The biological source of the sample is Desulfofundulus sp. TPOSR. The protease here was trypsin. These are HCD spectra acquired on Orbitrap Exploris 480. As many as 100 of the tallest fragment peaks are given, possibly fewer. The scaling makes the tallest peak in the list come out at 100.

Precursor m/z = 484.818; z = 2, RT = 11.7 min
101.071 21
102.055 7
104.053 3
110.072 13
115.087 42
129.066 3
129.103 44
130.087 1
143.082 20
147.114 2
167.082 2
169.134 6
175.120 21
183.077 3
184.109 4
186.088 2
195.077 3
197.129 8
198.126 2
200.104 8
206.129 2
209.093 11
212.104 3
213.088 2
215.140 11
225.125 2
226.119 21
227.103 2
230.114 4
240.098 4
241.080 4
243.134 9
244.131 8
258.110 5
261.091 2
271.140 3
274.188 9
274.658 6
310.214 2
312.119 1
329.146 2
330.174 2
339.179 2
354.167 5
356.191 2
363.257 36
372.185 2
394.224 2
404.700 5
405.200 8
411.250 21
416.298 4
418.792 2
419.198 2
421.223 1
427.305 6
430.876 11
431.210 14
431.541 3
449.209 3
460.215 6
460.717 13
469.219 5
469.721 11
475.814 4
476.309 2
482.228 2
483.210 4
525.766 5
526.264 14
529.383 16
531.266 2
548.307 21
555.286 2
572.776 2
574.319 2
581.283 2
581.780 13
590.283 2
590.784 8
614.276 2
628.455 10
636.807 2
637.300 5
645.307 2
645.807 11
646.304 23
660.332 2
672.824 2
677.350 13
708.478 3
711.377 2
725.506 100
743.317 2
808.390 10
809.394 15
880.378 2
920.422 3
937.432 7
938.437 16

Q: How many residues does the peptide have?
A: 8 residues in total.

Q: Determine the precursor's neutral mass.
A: 967.621 Da, the result of (m/z minus 1.00728) times 2.

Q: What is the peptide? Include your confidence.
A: DKPVLLKR
Assignment confidence: high

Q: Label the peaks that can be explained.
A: 725.506 [y6], 363.257 [y6^2], 175.120 [y1], 226.119 [b2-H2O], 529.383 [y4], 628.455 [y5], 244.131 [b2], 427.305 [y7^2], 416.298 [y3], 475.814 [parent-H2O^2], 708.478 [y6-NH3], 418.792 [y7-NH3^2], 310.214 [internal PVL], 227.103 [b2-NH3], 476.309 [parent-NH3^2]

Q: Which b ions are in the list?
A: b2.